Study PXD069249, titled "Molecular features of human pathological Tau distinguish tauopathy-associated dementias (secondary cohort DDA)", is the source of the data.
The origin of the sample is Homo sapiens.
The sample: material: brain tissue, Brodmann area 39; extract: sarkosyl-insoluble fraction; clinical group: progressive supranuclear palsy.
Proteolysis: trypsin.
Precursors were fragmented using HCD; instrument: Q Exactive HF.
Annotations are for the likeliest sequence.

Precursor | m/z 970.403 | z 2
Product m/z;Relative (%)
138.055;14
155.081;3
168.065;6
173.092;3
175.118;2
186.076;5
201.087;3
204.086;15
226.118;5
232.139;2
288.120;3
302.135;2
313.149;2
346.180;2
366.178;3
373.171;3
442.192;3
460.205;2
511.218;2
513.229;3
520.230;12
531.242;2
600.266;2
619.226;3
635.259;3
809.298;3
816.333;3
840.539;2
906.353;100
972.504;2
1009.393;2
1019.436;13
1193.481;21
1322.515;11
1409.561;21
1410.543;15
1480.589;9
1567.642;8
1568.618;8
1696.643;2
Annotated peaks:
ion	m/z
y_7	906.353
y_9	1193.481
y_11	1409.561
y_8	1019.436
y_4	520.230
y_10	1322.515
y_12	1480.589
y_13	1567.642
b_3-H2O	226.118
b_2-H2O	155.081
b_6-H2O	513.229
b_2	173.092
y_5	635.259
b_4	373.171
b_5-H2O	442.192
internal AES	288.120
y_6	809.298
internal AE	201.087
b_6	531.242
y_14	1696.643
b_7-H2O	600.266
y_1	175.118
y_3	346.180
b_5	460.205
y_2	232.139
internal TAE	302.135
Rank 1: ATAESASEC(+71.04)LPC(+71.04)DC(+71.04)NGR (prob. 0.99)
Chemical formula: C74H122N24O31S3
Theoretical neutral mass: 1938.7870 Da
Backbone bonds with an ion: 15 of 16
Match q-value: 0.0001
From protein: Laminin subunit gamma-1 (LAMC1, P11047)